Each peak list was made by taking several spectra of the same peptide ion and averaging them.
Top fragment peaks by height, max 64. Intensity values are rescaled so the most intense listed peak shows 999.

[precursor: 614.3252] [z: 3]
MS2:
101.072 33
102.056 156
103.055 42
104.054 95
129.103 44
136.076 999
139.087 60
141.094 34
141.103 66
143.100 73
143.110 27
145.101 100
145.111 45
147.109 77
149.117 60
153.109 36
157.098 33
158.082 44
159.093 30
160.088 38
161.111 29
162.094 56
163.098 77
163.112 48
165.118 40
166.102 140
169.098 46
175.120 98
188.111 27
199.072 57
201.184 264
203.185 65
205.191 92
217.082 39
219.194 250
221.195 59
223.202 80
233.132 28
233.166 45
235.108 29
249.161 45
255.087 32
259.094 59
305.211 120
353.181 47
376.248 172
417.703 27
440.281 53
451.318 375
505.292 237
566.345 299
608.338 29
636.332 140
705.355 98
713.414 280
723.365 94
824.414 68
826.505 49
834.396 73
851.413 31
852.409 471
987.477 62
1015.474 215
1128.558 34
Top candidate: [iTRAQ8plex]-AEMSEYLFDK[iTRAQ8plex] (confidence 99%)
Protein match: Integration host factor subunit alpha (ihfA, P0A6X7); Location: 6-15; Protein's organism: Escherichia coli
Peak assignments:
* 102.056 = imm. E
* 104.054 = imm. M
* 136.076 = imm. Y
* 199.072 = int SE-H2O
* 217.082 = int SE
* 305.211 = whole tag
* 376.248 = b1
* 451.318 = y1
* 505.292 = b2
* 566.345 = y2
* 636.332 = b3
* 705.355 = b4-H2O
* 713.414 = y3
* 723.365 = b4
* 824.414 = a5
* 826.505 = y4
* 834.396 = b5-H2O
* 852.409 = b5
* 987.477 = a6
* 1015.474 = b6
* 1128.558 = b7

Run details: The sample was sourced from Escherichia coli. The spectra were recorded with HCD fragmentation.